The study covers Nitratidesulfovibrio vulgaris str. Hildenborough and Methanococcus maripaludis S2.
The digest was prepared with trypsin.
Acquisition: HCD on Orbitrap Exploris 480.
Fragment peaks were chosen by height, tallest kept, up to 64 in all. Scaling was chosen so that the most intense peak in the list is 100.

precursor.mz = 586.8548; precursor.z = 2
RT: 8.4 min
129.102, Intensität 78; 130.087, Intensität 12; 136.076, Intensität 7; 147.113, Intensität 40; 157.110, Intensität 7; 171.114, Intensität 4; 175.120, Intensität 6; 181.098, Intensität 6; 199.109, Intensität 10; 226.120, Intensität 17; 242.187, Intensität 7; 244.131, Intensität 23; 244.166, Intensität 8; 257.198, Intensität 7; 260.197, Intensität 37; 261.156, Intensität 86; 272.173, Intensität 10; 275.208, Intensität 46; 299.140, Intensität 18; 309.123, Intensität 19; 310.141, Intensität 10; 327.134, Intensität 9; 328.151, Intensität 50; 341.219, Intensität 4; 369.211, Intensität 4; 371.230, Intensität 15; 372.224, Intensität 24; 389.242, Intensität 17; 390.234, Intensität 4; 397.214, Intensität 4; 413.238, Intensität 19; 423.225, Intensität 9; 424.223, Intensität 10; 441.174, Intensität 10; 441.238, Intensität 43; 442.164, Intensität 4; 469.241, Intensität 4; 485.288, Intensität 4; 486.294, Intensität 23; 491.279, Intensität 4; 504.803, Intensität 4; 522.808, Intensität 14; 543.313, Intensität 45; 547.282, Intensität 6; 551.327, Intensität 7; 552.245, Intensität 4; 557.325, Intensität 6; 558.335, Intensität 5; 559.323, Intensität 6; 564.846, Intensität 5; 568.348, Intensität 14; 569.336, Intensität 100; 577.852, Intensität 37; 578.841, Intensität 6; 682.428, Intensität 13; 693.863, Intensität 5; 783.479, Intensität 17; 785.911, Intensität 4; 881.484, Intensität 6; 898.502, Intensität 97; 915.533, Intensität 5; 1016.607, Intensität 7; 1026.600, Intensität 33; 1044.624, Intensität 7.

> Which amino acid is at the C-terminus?
Lysine, K.

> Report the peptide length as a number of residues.
The peptide has 10 residues.

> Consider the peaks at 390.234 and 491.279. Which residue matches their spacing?
A gap of 101.045 fits threonine (T), residue mass 101.048.

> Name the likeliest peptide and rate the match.
#1 RPITTLTDKK (prob. 99%)

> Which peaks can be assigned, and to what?
y1	147.11
y2	275.21
y3	390.23
y4	491.28
y9	1016.61
b5	569.34
b6	682.43
b7	783.48
b8	898.50
b9	1026.60
y1-H2O	129.10
y1-NH3	130.09
y2-H2O	257.20
y3-H2O	372.22
b5-H2O	551.33
b8-NH3	881.48
b8-NH3++	441.24
b9-H2O++	504.80
precursor-H2O++	577.85
internal DK	244.13
internal PITT	413.24